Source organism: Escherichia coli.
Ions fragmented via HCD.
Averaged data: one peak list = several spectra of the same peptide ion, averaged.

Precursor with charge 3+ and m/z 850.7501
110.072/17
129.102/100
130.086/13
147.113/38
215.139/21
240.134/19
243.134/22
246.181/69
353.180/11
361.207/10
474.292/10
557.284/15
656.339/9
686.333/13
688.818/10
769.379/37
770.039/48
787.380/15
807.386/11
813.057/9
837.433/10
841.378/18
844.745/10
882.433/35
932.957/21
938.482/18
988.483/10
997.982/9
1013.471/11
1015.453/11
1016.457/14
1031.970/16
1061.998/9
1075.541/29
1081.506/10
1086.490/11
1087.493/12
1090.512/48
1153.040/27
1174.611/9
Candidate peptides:
- IEKGEETPEPEHVHTFSEIDVK, very strong
Modifications: none | Calculated monoisotopic mass: 2549.2286 Da
Assigned peaks:
- 147.113: y1 +K
- 246.181: y2 +V
- 361.207: y3 +D
- 474.292: y4 +I
- 837.433: y7 +FSE
- 938.482: y8 +T
- 1075.541: y9 +H
- 1174.611: y10 +V
- 656.339: y11++ +H
- 769.379: y13++ +PE
- 882.433: y15++ +PE
- 932.957: y16++ +T
- 1061.998: y18++ +EE
- 1090.512: y19++ +G
- 770.039: y20+++ +K
- 813.057: y21+++ +E
- 243.134: b2 +IE
- 686.333: b6
- 787.380: b7 +T
- 1013.471: b9 +PE
- 688.818: b12++ +PEH
- 1153.040: b20++
- 129.102: y1-H2O
- 130.086: y1-NH3
- 1081.506: y19-H2O++
- 215.139: a2
- 844.745: prec-H2O+++
- 110.072: imm(H)